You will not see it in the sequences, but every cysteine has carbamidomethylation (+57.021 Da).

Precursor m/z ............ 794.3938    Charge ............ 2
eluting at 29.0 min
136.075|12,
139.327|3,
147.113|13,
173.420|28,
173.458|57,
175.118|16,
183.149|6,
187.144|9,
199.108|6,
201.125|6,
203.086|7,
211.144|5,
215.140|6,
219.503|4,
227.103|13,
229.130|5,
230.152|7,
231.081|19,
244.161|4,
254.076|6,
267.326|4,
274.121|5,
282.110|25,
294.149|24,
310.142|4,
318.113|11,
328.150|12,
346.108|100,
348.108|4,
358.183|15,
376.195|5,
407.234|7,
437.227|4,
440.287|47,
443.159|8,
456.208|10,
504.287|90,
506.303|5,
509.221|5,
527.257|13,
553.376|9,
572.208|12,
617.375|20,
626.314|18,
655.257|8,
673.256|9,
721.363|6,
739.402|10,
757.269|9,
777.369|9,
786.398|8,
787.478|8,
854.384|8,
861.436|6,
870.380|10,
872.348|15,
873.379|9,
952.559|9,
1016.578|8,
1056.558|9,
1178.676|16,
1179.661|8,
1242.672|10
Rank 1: (ac)-MGDPETQAVLPLM(ox)K
Reliability: probable
Formula: C68H114N16O23S2
Precursor error: +2.9 ppm
Share of listed intensity explained: 61%
Backbone bonds with an ion: 12 of 13
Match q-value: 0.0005
Protein match: Phosphoribosylamine--glycine ligase (purD, Q8REV7)
Residues: 288-301
Taxon: Fusobacterium nucleatum
Neutral mass: 1586.773 Da
What each peak is:
y1+	147.113
int LP-CO	183.149
int PE-CO	199.108
a2+	203.086
int LP	211.144
int PE	227.103
y2-CH4SO+	230.152
b2+	231.081
y2+	294.149
int PET-H2O	310.142
a3+	318.113
int PET	328.150
b3+	346.108
int PLM(ox)	358.183
y3+	407.234
y4-CH4SO+	440.287
b4+	443.159
int PETQ	456.208
y4+	504.287
y5-CH4SO+	553.376
b5+	572.208
y5+	617.375
int PETQAV	626.314
b6+	673.256
y7+	787.478
b8+	872.348
y9+	1016.578
y11-CH4SO+	1178.676
y11+	1242.672

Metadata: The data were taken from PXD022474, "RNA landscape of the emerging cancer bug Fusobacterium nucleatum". The sample was prepared from Fusobacterium nucleatum subsp. nucleatum ATCC 23726. Conditions of this sample: strain: ATCC 23726. Protein cleavage by trypsin. For these measurements the instrument was Orbitrap Fusion and fragmentation was done by HCD.